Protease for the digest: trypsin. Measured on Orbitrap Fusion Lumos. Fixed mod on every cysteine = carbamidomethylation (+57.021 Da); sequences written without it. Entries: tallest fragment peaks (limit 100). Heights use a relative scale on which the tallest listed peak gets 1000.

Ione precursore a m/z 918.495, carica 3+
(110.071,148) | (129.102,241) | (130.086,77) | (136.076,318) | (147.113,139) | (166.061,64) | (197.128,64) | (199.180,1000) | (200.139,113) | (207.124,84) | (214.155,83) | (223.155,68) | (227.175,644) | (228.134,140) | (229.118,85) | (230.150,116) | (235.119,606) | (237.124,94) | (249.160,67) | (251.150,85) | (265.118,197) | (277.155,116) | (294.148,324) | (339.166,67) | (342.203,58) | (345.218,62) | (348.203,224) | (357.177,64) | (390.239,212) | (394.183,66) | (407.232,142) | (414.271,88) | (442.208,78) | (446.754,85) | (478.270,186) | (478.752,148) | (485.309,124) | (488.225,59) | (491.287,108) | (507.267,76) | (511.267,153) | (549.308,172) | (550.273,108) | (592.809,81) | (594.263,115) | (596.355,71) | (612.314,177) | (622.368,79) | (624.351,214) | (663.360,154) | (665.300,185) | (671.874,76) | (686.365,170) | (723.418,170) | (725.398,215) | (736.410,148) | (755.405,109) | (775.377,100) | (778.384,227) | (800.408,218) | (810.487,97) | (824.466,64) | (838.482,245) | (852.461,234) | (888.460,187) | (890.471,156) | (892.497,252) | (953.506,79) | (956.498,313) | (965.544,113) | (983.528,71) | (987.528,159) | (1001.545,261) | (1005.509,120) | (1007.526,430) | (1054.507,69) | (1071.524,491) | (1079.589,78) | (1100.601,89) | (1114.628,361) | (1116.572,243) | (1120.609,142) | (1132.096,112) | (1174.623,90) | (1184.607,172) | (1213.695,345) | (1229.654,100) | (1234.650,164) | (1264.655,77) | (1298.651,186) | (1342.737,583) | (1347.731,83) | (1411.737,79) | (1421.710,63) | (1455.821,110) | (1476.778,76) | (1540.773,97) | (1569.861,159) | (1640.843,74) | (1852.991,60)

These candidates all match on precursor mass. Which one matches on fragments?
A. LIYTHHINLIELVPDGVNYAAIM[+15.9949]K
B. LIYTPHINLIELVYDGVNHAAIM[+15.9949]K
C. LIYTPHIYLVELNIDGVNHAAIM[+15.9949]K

Choose C, LIYTPHIYLVELNIDGVNHAAIM[+15.9949]K. Matching the b and y ions to the spectrum gives 10 for A, 16 for B and 28 for C.

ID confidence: 99%
Annotated peaks: [(110.071, "Imm-H"), (129.102, "y1-H2O"), (130.086, "y1-NH3"), (136.076, "Imm-Y"), (147.113, "y1"), (199.180, "a2"), (200.139, "LN-CO internal"), (207.124, "PH-CO internal"), (223.155, "HI-CO internal"), (227.175, "b2"), (228.134, "LN internal"), (229.118, "VE internal"), (230.150, "y2-CH4SO"), (235.119, "PH internal"), (237.124, "YT-CO internal"), (249.160, "IY-CO internal"), (251.150, "HI internal"), (265.118, "YT internal"), (277.155, "IY internal"), (294.148, "y2"), (339.166, "ELN-H2O internal"), (342.203, "LVE internal"), (348.203, "PHI internal"), (357.177, "ELN internal"), (390.239, "b3"), (394.183, "NHAA internal"), (407.232, "y3"), (414.271, "y4-CH4SO"), (446.754, "y9-CH4SO^2+"), (478.270, "y4"), (478.752, "y9^2+"), (485.309, "y5-CH4SO"), (491.287, "b4"), (511.267, "PHIY internal"), (549.308, "y5"), (592.809, "y11^2+"), (622.368, "y6-CH4SO"), (624.351, "PHIYL internal"), (671.874, "b11^2+"), (686.365, "y6"), (723.418, "PHIYLV internal"), (725.398, "b6"), (736.410, "y7-CH4SO"), (800.408, "y7"), (810.487, "a7"), (838.482, "b7"), (892.497, "y9-CH4SO"), (956.498, "y9"), (983.528, "b8-H2O"), (1001.545, "b8"), (1007.526, "y10-CH4SO"), (1054.507, "y10-NH3"), (1071.524, "y10"), (1114.628, "b9"), (1120.609, "y11-CH4SO"), (1132.096, "y20^2+"), (1184.607, "y11"), (1213.695, "b10"), (1234.650, "y12-CH4SO"), (1298.651, "y12"), (1342.737, "b11"), (1347.731, "y13-CH4SO"), (1411.737, "y13"), (1455.821, "b12"), (1476.778, "y14-CH4SO"), (1540.773, "y14"), (1569.861, "b13")]